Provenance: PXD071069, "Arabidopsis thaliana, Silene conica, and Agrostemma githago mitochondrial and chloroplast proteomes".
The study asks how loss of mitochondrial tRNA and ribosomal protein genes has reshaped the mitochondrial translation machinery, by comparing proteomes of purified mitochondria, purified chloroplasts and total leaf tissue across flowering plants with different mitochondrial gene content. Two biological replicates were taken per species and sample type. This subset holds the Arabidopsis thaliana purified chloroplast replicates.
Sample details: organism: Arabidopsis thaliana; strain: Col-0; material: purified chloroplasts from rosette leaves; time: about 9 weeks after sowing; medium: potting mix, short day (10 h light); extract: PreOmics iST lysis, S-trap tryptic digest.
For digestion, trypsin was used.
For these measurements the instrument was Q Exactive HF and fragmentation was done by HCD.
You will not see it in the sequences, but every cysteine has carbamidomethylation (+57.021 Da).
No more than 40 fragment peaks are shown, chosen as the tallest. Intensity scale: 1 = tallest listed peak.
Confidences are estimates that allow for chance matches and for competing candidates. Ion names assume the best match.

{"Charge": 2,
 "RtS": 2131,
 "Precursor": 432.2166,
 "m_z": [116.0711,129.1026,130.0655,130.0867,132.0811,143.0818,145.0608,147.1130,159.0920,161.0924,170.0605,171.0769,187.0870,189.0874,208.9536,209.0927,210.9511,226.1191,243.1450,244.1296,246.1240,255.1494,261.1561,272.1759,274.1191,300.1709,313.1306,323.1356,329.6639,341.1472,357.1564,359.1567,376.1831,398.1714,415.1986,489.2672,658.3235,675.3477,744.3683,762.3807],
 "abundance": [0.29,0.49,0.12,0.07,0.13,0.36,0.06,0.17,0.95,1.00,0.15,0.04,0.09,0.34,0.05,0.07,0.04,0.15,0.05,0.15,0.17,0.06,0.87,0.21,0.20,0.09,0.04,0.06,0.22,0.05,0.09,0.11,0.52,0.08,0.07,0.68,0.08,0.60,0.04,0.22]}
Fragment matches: y1 +K at 147.1130, y2 +N at 261.1561, y3 +D at 376.1831, y4 +L at 489.2672, y5 +W at 675.3477, y6 +S at 762.3807, b2 +TS at 189.0874, y1-H2O at 129.1026, y1-NH3 at 130.0867, y2-H2O at 243.1450, y2-NH3 at 244.1296, y3-NH3 at 359.1567, y5-NH3 at 658.3235, y5-NH3++ at 329.6639, y6-H2O at 744.3683, b2-H2O at 171.0769, b3-H2O at 357.1564, a2 at 161.0924, internal SW-CO at 246.1240, internal WL-CO at 272.1759, internal SW at 274.1191, internal WL at 300.1709, internal WLD at 415.1986, imm W at 159.0920
Sequence: TSWLDNK
Match confidence: high, 99%
Mods: none; Elemental formula: C38H58N10O13; Mass error: +0.2 ppm; Bond coverage: 6 of 6; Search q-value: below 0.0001; Neutral mass: 862.419 Da; Residues whose order the peaks leave open: none